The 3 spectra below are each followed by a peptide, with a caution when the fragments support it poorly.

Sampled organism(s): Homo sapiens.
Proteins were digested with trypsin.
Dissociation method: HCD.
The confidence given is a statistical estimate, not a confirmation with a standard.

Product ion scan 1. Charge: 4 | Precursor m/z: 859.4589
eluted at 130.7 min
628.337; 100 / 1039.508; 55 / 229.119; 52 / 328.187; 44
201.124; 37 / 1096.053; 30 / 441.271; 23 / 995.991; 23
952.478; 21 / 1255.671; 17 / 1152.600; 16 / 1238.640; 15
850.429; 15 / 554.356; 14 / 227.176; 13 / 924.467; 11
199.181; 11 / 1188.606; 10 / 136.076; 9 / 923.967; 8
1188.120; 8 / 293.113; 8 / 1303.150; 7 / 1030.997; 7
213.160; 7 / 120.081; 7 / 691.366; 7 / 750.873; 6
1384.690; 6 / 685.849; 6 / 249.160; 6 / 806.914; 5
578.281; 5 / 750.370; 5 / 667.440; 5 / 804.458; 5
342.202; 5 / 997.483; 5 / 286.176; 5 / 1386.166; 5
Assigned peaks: 120.081 (imm. F), 136.076 (imm. Y), 199.181 (IL-CO internal), 201.124 (a2), 213.160 (LV internal), 227.176 (IL internal), 229.119 (b2), 286.176 (TAL internal), 293.113 (YE internal), 328.187 (b3), 441.271 (b4), 554.356 (b5), 628.337 (y10^2), 667.440 (b6), 685.849 (y11^2), 750.370 (y12^2), 750.873 (y12^2+i), 806.914 (y13^2), 850.429 (y14^2), 923.967 (y15^2), 924.467 (y15^2+i), 952.478 (y16^2), 995.991 (y17^2), 1030.997 (y18-NH3^2), 1039.508 (y18^2), 1096.053 (y19^2), 1152.600 (y20^2), 1188.120 (y21^2), 1238.640 (y22^2), 1255.671 (y10), 1303.150 (y23^2), 1384.690 (y24^2)
Top hit: DLVILLYETALLSSGFSLEDPQTHANRIYR (confidence 0.99)
Cleavages seen: 19 of 29
Order not shown by the fragments: D1-L2, P21-R30

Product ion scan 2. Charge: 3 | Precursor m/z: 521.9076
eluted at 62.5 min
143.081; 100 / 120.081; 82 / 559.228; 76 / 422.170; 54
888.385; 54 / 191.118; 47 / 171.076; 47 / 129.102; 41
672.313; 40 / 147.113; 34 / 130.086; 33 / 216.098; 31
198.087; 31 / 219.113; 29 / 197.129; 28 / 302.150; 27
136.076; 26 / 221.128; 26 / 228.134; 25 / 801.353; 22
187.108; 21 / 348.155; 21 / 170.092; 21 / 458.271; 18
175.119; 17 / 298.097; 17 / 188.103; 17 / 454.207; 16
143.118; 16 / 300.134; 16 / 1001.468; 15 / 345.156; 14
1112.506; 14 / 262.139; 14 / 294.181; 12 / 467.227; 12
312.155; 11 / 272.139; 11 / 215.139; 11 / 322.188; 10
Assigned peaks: 120.081 (imm. F), 129.102 (y1-H2O), 130.086 (y1-NH3), 147.113 (y1), 262.139 (y2), 348.155 (b3), 422.170 (y3), 467.227 (SELH internal), 559.228 (y4), 672.313 (y5), 801.353 (y6), 888.385 (y7), 1001.468 (y8), 1112.506 (y9-NH3)
Top hit: [+42.0106]-GTFSQLSELHC[+57.0215]DK (confidence 0.99)
Cleavages seen: 9 of 12
Order not shown by the fragments: G1-F3, S4-Q5

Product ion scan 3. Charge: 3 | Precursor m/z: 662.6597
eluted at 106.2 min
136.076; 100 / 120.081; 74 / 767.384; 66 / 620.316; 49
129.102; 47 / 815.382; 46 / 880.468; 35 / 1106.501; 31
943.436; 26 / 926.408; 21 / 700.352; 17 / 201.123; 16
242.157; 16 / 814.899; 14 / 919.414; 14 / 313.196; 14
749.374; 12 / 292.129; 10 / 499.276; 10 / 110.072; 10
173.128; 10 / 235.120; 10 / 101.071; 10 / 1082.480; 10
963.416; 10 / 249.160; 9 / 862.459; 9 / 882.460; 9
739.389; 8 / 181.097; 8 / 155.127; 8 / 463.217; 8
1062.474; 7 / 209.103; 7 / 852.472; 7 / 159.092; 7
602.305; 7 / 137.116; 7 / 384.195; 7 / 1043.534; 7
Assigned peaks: 101.071 (imm. Q), 110.072 (imm. H), 129.102 (y1-H2O), 136.076 (imm. Y), 201.123 (a2), 815.382 (y14^2), 963.416 (y8), 1062.474 (y9)
Top hit: DIKPEN[+0.9840]LLVYEHQDGSK (confidence 0.45); else DIKPENLLVYEHQDGSK as its M+1 isotope (confidence 0.15)